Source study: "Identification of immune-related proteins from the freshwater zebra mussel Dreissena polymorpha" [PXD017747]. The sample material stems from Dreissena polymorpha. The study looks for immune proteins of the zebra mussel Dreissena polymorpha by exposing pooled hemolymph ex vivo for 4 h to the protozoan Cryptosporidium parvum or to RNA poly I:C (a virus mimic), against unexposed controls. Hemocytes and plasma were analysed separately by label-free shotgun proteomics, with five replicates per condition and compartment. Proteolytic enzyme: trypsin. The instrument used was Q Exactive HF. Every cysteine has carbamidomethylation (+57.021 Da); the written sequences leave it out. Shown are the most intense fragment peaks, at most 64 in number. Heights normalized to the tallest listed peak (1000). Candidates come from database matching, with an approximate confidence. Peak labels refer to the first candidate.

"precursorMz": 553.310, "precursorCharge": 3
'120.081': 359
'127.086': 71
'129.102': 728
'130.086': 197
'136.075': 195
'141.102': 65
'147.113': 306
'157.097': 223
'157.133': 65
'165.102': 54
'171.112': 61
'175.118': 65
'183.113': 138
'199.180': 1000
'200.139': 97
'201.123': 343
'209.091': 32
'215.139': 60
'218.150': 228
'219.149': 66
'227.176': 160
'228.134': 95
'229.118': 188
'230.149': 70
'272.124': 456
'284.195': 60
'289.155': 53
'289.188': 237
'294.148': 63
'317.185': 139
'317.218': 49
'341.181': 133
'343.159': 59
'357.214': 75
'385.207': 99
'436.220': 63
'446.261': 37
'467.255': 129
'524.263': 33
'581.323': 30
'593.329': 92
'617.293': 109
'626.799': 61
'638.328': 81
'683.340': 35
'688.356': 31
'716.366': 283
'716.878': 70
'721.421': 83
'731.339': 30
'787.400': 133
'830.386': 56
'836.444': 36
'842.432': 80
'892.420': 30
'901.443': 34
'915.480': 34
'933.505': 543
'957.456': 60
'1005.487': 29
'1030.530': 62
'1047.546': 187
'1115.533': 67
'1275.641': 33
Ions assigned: 147.113 is y(1); 218.150 is y(2); 317.218 is y(3); 446.261 is y(4); 593.329 is y(5); 721.421 is y(6); 836.444 is y(7); 933.505 is y(8); 467.255 is y(8)^2+; 1047.546 is y(9); 1275.641 is y(11); 638.328 is y(11)^2+; 227.176 is b(2); 284.195 is b(3); 129.102 is y(1)-H2O; 130.086 is y(1)-NH3; 200.139 is y(2)-H2O; 201.123 is y(2)-NH3; 915.480 is y(8)-H2O; 1030.530 is y(9)-NH3; 199.180 is a(2); 157.097 is internal GV; 171.112 is internal IG; 228.134 is internal LN; 229.118 is internal DL; 272.124 is internal GVD; 341.181 is internal PDK; 343.159 is internal DLN; 385.207 is internal IGVD; 617.293 is internal PDKFE; 120.081 is immonium F
Putative peptide: IIGVDLNPDKFEVAK (confidence 99%)
PTMs: none
Elemental formula: C76H124N18O23
Intensity explained: 71%
Species: Dreissena polymorpha
Order not shown by the fragments: D5-L6